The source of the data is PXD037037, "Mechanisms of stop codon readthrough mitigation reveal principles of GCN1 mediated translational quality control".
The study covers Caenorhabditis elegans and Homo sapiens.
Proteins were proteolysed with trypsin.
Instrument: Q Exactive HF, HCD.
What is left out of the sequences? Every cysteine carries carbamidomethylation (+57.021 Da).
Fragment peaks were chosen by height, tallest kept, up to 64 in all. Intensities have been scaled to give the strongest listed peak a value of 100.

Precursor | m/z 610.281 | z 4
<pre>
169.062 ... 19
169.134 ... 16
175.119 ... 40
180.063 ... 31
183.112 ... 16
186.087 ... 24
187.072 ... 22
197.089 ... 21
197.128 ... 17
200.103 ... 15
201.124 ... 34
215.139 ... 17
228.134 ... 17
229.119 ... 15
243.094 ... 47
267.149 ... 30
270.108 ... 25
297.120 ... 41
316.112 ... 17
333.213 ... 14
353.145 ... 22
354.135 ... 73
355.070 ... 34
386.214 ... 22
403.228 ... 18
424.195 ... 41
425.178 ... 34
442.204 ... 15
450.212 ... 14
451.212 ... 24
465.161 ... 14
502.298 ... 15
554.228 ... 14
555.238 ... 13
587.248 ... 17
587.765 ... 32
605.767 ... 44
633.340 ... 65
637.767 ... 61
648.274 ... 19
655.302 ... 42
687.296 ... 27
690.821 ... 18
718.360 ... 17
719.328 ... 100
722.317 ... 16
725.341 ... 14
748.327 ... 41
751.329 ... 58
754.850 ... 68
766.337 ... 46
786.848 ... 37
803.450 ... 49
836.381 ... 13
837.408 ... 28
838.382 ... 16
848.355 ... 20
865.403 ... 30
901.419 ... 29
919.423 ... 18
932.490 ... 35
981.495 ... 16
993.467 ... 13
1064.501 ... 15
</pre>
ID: EYRDTTVAGAVTQ[+0.9840]CYRDM[+15.9949]GAR at M+1
Reliability: medium, 75%
Observed mass: 2437.095 Da (M+1 peak)
What each peak is: y1 (175.119) | AGA internal (200.103) | VAG internal (228.134) | y4-CH4SO (386.214) | y4 (450.212) | y9++ (587.248) | precursor-NH3++++ (605.767) | y10++ (637.767) | y11-CH4SO++ (655.302) | y11++ (687.296) | y13-CH4SO++ (719.328) | b6-H2O (748.327) | y13++ (751.329) | y14-CH4SO++ (754.850) | b6 (766.337) | y14++ (786.848) | y15++ (836.381) | a7 (837.408) | b7 (865.403) | b8-NH3 (919.423) | b9 (993.467) | b10 (1064.501)